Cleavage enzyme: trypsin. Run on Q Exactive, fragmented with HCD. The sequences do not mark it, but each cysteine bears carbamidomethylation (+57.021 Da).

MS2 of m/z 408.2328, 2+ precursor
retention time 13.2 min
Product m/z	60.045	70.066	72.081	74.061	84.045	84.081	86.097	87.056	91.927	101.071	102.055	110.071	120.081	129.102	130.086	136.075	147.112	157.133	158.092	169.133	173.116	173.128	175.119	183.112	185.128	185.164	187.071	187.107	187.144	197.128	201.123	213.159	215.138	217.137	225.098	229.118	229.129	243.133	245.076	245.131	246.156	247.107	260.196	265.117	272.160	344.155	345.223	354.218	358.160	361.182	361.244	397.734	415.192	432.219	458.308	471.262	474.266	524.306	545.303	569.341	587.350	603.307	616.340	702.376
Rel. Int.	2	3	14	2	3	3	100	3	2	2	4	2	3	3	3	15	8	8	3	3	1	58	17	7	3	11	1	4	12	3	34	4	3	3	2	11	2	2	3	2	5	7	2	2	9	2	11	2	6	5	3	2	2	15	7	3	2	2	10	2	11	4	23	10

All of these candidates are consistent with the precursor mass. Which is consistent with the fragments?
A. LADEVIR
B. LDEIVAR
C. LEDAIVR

The answer is B, LDEIVAR. The b and y ion matches total 3 for A, 8 for B and 5 for C.

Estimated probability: 99%
Peak labels:
72.081 → immonium V
84.045 → immonium E-H2O
86.097 → immonium L/I
102.055 → immonium E
158.092 → y1-NH3
175.119 → y1
185.164 → internal IV-CO
201.123 → a2
213.159 → internal IV
215.138 → internal EI-CO
229.118 → b2
229.129 → y2-NH3
243.133 → internal EI
245.076 → internal DE
246.156 → y2
345.223 → y3
358.160 → b3
458.308 → y4
569.341 → y5-H2O
587.350 → y5
702.376 → y6